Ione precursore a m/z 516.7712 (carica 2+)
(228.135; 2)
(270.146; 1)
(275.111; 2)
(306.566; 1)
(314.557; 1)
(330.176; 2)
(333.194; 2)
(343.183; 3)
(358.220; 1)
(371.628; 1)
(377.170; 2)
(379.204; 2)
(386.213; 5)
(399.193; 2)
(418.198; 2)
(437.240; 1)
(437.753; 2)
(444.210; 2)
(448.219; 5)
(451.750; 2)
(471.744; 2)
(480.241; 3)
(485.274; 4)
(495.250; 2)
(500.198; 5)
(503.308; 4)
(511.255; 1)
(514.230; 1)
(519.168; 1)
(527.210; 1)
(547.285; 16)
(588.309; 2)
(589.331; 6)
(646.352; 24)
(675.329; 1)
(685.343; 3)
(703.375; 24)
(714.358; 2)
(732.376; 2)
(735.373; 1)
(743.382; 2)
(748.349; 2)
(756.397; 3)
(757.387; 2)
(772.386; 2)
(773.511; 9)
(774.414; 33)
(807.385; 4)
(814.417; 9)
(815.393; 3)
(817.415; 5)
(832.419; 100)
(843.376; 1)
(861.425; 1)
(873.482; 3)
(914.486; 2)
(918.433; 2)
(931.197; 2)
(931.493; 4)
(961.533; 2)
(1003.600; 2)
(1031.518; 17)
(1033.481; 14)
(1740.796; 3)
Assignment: TVENSDVIR
Confidence in the match: firm
Alternative assignments: n/a
Formula: C42H73N13O17
Theoretical neutral mass: 1031.5247 Da
Error: +3.0 ppm
Share of listed intensity explained: 39%
Cleavages seen: 4 of 8
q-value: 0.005
Precursor neutral mass: 1031.528 Da
Order not shown by the fragments: S5-R9
Interpreted peaks: 343.18 = y6-H2O^2, 444.21 = b4, 485.27 = y4-NH3, 589.33 = y5, 703.38 = y6, 815.39 = y7-NH3, 832.42 = y7, 931.49 = y8
Likely also present: ASVQVVDGTR, 2+, precursor 516.28. Ions: 448.22 = y4, 547.29 = y5, 646.35 = y6, 774.41 = y7, 873.48 = y8

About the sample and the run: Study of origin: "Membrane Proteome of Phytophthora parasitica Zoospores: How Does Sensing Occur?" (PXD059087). The biological material was derived from Phytophthora nicotianae. Conditions of this sample: material: zoospore flagella membrane fraction; time: zoospore stage; medium: V8 liquid medium, then 2% water agar for 7 days, zoospores released in water; extract: membrane-enriched (Mem-PER), SDS-PAGE gel band in-gel tryptic digest. The peptides result from digestion with trypsin. The mass spectrometer used for acquisition was timsTOF Pro.